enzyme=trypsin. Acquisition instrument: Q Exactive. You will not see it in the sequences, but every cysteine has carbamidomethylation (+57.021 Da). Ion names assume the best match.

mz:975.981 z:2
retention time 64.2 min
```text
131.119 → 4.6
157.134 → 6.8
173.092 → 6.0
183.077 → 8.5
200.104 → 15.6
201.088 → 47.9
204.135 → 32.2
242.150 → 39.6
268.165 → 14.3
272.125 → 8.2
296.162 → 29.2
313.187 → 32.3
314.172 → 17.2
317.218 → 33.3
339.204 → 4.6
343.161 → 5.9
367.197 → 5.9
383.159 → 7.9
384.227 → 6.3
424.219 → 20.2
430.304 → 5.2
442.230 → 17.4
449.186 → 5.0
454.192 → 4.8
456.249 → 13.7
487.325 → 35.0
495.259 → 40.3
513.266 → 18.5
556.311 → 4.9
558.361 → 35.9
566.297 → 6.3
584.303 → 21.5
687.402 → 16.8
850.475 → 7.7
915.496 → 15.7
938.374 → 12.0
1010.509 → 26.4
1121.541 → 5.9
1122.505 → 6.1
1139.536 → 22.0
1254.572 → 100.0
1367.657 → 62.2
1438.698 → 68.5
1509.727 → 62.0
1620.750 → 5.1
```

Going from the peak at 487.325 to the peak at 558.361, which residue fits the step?
Delta = 71.036; match: alanine (A) (residue mass 71.037).

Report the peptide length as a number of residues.
Number of residues: 18.

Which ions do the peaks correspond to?
204.135 y2, 317.218 y3, 430.304 y4, 487.325 y5, 558.361 y6, 687.402 y7, 850.475 y8, 1010.509 y9, 1139.536 y10, 1254.572 y11, 1367.657 y12, 1438.698 y13, 1509.727 y14, 201.088 b2, 314.172 b3, 442.230 b4, 513.266 b5, 584.303 b6, 1121.541 y10-H2O, 1122.505 y10-NH3, 1620.750 y15-NH3, 183.077 b2-H2O, 296.162 b3-H2O, 424.219 b4-H2O, 495.259 b5-H2O, 566.297 b6-H2O, 173.092 a2, 556.311 a6, 200.104 QA internal, 242.150 LQ internal, 313.187 ALQ internal, 384.227 ALQA internal

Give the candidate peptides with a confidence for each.
EALQAAIDECYEAGLLGK, probability 0.99

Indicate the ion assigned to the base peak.
The m/z 1254.572 peak is y11, meaning the last 11 residues (DECYEAGLLGK), charge 1+.

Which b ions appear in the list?
b2, b3, b4, b5 and b6.

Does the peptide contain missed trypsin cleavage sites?
None.